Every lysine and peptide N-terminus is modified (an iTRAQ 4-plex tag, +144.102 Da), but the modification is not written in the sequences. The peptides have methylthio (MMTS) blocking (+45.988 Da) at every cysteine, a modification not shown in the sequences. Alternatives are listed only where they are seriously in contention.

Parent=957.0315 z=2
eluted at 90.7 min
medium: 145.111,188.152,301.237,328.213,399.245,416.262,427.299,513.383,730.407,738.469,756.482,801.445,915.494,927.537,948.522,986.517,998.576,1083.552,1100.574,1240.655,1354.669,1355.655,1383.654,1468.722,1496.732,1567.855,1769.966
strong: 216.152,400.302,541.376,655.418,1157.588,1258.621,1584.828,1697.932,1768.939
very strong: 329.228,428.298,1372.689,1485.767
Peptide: ALVINTGNANAGTGVAGLR 99%
Modified residues: only the fixed ones
Precursor mass error: -6.7 ppm
Backbone bonds with an ion: 13 of 18
Source protein: Arginine biosynthesis bifunctional protein ArgJ (argJ, A0A2W1KJW1)
Species: Acidithiobacillus ferrooxidans
Observed mass: 1912.048 Da
Explained peaks: 1372.69 is y15; 428.30 is b3; 1485.77 is y16; 329.23 is b2; 1157.59 is y13; 1258.62 is y14; 1584.83 is y17; 400.30 is a3; 541.38 is b4; 655.42 is b5; 1697.93 is y18; 730.41 is y8; 1355.66 is y15-17; 948.52 is p-17^2; 915.49 is y10; 1468.72 is y16-17; 986.52 is y11; 1100.57 is y12; 188.15 is a1; 801.45 is y9; 756.48 is b6; 1240.66 is b12; 301.24 is a2; 1083.55 is y12-17; 1354.67 is y15-18; 998.58 is b9; 738.47 is b6-18; 513.38 is a4; 927.54 is b8; 416.26 is y4

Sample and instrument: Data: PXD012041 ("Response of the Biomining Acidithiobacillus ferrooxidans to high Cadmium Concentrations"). The sample was taken from Acidithiobacillus ferrooxidans ATCC 53993. Recorded for this sample: strain: ATCC 53993; material: cells; itraq mix: control (114), adapted to 100 mM CdSO4 (115), 60 min shock in 75 mM CdSO4 (116). Proteins were digested with trypsin. MS instrument: TripleTOF 5600.